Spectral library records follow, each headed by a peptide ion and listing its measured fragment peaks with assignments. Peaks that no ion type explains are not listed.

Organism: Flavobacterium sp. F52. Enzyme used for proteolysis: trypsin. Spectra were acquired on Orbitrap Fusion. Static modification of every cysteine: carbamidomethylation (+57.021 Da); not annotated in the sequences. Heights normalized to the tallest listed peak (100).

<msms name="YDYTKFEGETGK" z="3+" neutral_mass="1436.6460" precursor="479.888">
<mass>251.104 279.098 305.180 362.134 380.146 434.220 448.230 489.742 491.244 498.751 540.277 571.281 571.776 580.283 602.273 620.288 628.791 629.291 637.796 749.342 767.355 895.450 996.500</mass>
<ab>32.3 16.0 15.1 3.8 4.9 4.0 18.9 5.0 37.0 24.3 7.3 5.1 8.7 40.0 12.0 46.2 16.0 24.1 83.2 9.4 100.0 34.4 28.1</ab>
<ion>"a2+" "b2+" "y3+" "internal DYT-H2O" "internal DYT" "y4+" "y8++" "y9-H2O++" "y5+" "y9++" "internal YTKF" "y10-H2O++" "y10-NH3++" "y10++" "y6-H2O+" "y6+" "y11-H2O++" "y11-H2O++ 13C" "y11++" "y7-H2O+" "y7+" "y8+" "y9+"</ion>
</msms>
How sure: 0.99

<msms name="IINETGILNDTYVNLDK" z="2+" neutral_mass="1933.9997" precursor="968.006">
<mass>262.140 341.219 470.258 489.266 554.276 571.311 588.326 610.323 611.307 628.328 713.422 724.386 733.386 741.410 751.384 845.913 846.413 852.441 854.501 854.928 855.429 911.466 958.995 959.498 1081.516 1194.599 1364.715 1465.752</mass>
<ab>19.5 63.9 83.9 75.4 12.7 46.3 15.3 17.2 32.9 100.0 16.8 31.6 15.1 87.4 24.4 20.0 43.7 18.0 27.2 38.8 45.0 27.8 27.0 90.0 24.6 68.4 13.0 14.4</ab>
<ion>"y2+" "b3+" "b4+" "y4+" "b5-NH3+" "b5+" "y5+" "b6-H2O+" "b6-NH3+" "b6+" "a7+" "b7-NH3+" "y13++" "b7+" "y6+" "y15-H2O++" "y15-NH3++" "y7+" "b8+" "y15++" "y15++ 13C" "y16++" "p-H2O++" "p-NH3++" "y9+" "y10+" "y12+" "y13+"</ion>
</msms>
How sure: 0.99